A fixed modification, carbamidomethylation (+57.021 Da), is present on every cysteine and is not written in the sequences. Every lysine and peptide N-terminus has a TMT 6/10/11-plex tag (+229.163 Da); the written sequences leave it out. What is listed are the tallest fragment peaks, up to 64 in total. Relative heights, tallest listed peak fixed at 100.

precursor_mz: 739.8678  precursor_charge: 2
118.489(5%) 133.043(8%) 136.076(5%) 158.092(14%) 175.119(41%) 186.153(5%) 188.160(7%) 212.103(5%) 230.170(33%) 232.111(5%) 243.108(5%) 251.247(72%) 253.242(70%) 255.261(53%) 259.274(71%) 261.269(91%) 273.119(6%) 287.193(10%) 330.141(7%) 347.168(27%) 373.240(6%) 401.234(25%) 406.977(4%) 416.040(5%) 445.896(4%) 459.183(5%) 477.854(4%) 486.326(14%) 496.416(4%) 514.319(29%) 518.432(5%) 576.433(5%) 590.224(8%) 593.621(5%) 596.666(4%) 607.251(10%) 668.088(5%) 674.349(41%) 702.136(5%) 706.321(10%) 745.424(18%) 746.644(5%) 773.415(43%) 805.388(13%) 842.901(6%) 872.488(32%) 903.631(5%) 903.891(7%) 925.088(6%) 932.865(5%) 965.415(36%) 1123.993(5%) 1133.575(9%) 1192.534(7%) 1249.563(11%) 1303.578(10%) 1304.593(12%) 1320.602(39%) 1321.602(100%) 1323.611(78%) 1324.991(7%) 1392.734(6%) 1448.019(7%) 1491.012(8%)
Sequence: GNICVVMEGDR (40%); alternatively GNICVMVEGDR (35%)
The order of two neighbouring residues is in doubt.
Peak labels (first sequence):
118.489(5%)[?] 133.043(8%)[C(cam) immonium] 136.076(5%)[?] 158.092(14%)[y1-NH3] 175.119(41%)[y1] 186.153(5%)[?] 188.160(7%)[?] 212.103(5%)[?] 230.170(33%)[tag ion] 232.111(5%)[?] 243.108(5%)[?] 251.247(72%)[?] 253.242(70%)[?] 255.261(53%)[?] 259.274(71%)[?] 261.269(91%)[?] 273.119(6%)[y2-NH3] 287.193(10%)[b1] 330.141(7%)[y3-NH3] 347.168(27%)[y3] 373.240(6%)[a2] 401.234(25%)[b2] 406.977(4%)[?] 416.040(5%)[?] 445.896(4%)[?] 459.183(5%)[y4-NH3] 477.854(4%)[?] 486.326(14%)[a3] 496.416(4%)[?] 514.319(29%)[b3] 518.432(5%)[?] 576.433(5%)[?] 590.224(8%)[y5-NH3] 593.621(5%)[?] 596.666(4%)[?] 607.251(10%)[y5] 668.088(5%)[?] 674.349(41%)[b4] 702.136(5%)[?] 706.321(10%)[y6] 745.424(18%)[a5] 746.644(5%)[?] 773.415(43%)[b5] 805.388(13%)[y7] 842.901(6%)[?] 872.488(32%)[b6] 903.631(5%)[?] 903.891(7%)[?] 925.088(6%)[?] 932.865(5%)[?] 965.415(36%)[y8] 1123.993(5%)[?] 1133.575(9%)[?] 1192.534(7%)[y10] 1249.563(11%)[?] 1303.578(10%)[?] 1304.593(12%)[?] 1320.602(39%)[?] 1321.602(100%)[?] 1323.611(78%)[?] 1324.991(7%)[?] 1392.734(6%)[?] 1448.019(7%)[?] 1491.012(8%)[?]

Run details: The analysed material came from Mytilus galloprovincialis. The peptides come from proteins digested with trypsin. MS/MS acquired on LTQ Orbitrap Elite.